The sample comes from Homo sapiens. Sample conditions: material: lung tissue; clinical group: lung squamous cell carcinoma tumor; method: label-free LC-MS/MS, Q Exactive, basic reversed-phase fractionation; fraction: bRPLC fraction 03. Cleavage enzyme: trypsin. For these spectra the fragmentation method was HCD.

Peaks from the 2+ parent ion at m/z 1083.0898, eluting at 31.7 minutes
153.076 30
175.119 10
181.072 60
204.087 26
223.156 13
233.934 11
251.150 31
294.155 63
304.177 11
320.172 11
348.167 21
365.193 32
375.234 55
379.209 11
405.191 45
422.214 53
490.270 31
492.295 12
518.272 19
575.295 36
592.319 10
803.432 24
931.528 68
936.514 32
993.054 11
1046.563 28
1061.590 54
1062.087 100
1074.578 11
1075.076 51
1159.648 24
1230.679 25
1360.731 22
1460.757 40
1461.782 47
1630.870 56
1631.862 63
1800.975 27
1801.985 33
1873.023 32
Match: [+43.0058]-HLAGLGLTEAIDKNKADLSR, 0.99
Mods: carbamylation on the N-terminus | Theoretical neutral mass: 2164.1600 Da | Mass error: +2.3 ppm | Observed mass: 2164.165 Da
Fragment ions: y(1) 175.119, y(3) 375.234, y(7) 803.432, y(8) 931.528, y(9) 1046.563, y(10) 1159.648, y(11) 1230.679, y(13) 1460.757, y(15) 1630.870, y(17) 1800.975, y(18)++ 936.514, y(19)++ 993.054, b(1) 181.072, b(2) 294.155, b(3) 365.193, b(4) 422.214, b(6) 592.319, a(1) 153.076, prec-NH3++ 1074.578, y(15) iso1 1631.862, y(17) iso1 1801.985